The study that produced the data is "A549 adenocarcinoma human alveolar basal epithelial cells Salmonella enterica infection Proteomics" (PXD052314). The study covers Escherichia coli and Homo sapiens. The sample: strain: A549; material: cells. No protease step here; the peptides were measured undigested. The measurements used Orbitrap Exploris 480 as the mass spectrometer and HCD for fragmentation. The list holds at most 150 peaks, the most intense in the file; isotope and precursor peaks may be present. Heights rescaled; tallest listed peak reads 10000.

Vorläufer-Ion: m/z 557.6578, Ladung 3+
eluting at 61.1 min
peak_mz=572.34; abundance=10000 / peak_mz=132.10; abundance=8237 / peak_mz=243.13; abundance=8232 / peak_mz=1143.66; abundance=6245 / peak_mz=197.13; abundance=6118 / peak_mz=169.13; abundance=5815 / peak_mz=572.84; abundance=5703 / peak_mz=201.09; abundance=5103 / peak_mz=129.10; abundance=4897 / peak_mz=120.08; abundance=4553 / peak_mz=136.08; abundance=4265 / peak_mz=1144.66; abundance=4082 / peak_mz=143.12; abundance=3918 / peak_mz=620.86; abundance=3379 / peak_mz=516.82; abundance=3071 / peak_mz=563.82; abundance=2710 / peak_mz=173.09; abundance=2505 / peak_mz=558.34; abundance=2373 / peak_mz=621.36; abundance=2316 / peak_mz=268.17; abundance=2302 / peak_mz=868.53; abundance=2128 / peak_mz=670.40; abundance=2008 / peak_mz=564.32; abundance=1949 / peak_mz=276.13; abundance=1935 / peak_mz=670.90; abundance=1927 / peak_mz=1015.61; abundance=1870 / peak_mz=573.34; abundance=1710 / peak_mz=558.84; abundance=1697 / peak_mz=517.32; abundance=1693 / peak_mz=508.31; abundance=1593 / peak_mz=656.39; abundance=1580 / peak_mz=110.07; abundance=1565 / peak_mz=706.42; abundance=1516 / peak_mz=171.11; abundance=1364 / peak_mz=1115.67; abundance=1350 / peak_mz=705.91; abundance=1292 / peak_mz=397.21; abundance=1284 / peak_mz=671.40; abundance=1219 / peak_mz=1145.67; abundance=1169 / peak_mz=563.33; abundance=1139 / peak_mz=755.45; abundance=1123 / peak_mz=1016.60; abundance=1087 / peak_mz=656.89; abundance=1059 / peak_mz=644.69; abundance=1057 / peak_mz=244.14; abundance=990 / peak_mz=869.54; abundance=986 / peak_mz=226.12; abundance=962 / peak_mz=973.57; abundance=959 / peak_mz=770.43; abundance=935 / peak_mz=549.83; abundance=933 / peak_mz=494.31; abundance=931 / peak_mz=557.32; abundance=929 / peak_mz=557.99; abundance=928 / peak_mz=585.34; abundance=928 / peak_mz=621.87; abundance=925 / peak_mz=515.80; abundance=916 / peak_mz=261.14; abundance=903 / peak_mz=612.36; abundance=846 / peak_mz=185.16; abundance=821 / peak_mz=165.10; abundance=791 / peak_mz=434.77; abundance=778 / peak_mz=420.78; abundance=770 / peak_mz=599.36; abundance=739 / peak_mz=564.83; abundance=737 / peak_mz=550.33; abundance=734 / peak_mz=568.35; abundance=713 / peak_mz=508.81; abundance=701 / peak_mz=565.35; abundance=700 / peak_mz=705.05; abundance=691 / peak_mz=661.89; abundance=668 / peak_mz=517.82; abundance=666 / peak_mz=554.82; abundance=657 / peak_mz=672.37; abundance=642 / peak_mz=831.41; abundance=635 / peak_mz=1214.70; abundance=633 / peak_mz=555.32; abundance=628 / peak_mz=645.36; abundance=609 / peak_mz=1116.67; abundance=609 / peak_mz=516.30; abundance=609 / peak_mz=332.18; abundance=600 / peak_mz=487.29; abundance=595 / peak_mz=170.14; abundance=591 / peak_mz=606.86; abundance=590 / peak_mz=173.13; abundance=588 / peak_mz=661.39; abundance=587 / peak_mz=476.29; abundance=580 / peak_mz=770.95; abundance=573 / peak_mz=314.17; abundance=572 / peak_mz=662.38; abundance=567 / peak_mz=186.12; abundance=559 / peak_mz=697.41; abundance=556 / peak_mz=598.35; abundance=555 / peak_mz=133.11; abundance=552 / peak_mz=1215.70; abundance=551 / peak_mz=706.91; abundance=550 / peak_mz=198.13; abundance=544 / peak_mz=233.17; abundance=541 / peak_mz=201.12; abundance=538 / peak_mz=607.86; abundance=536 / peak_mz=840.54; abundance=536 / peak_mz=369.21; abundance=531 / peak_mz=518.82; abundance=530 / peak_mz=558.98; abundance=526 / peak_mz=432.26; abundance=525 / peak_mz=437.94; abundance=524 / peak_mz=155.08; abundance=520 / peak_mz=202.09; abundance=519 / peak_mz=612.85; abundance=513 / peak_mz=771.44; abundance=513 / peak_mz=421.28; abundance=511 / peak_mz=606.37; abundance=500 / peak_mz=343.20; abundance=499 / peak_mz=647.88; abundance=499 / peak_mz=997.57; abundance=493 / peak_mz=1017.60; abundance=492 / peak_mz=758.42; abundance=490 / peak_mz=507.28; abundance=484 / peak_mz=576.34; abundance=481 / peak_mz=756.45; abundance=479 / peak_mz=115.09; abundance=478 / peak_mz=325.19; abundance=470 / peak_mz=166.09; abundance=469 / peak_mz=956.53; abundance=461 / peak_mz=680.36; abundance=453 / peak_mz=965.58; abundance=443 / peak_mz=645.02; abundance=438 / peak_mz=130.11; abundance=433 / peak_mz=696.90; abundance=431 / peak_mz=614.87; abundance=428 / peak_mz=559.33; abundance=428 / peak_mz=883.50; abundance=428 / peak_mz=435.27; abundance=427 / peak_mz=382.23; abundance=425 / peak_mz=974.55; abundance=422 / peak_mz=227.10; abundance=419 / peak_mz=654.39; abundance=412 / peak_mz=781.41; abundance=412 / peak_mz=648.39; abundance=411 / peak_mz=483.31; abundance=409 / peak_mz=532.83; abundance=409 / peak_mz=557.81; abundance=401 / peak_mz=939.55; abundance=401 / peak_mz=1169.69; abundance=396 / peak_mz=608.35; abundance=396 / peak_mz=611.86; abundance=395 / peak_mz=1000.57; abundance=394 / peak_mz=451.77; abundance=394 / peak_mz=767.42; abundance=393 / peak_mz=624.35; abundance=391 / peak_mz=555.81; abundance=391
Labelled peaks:
132.10 → y1
261.14 → y2
332.18 → y3
171.11 → b2
755.45 → b7
868.53 → b8
434.77 → b8(2+)
1015.61 → b9
508.31 → b9(2+)
1143.66 → b10
572.34 → b10(2+)
620.86 → b11(2+)
670.40 → b12(2+)
705.91 → b13(2+)
770.43 → b14(2+)
243.13 → y2-H2O
314.17 → y3-H2O
997.57 → y9-H2O
369.21 → b4-NH3
563.33 → b10-H2O(2+)
563.82 → b10-NH3(2+)
611.86 → b11-H2O(2+)
661.39 → b12-H2O(2+)
697.41 → b13-NH3(2+)
143.12 → a2
840.54 → a8
1115.67 → a10
169.13 → internal-PV-CO
173.09 → internal-AE-CO
173.13 → internal-IS-CO
197.13 → internal-PV
201.09 → internal-AE
201.12 → internal-IS
226.12 → internal-QP
268.17 → internal-PVA
276.13 → internal-FQ
325.19 → internal-QPV
397.21 → internal-PVAE
120.08 → immonium F
133.11 → y1 iso1
170.14 → internal-PV-CO iso1
198.13 → internal-PV iso1
202.09 → internal-AE iso1
244.14 → y2-H2O iso1
435.27 → b8(2+) iso1
508.81 → b9(2+) iso1
564.32 → b10-NH3(2+) iso1
564.83 → b10-NH3(2+) iso2
572.84 → b10(2+) iso1
573.34 → b10(2+) iso2
621.36 → b11(2+) iso1
621.87 → b11(2+) iso2
661.89 → b12-H2O(2+) iso1
670.90 → b12(2+) iso1
671.40 → b12(2+) iso2
869.54 → b8 iso1
1116.67 → a10 iso1
1144.66 → b10 iso1
1145.67 → b10 iso2
Potential peptides:
1) GISKRNVIFQPVAEL: 0.99
Modifications: none | Formula: C76H127N21O21 | Error: +0.0 ppm | Bond coverage: 9 of 14 | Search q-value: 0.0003 | Species: Homo sapiens | Observed mass: 1669.952 Da | Stretches of unproven order: G1-I2, S3-V7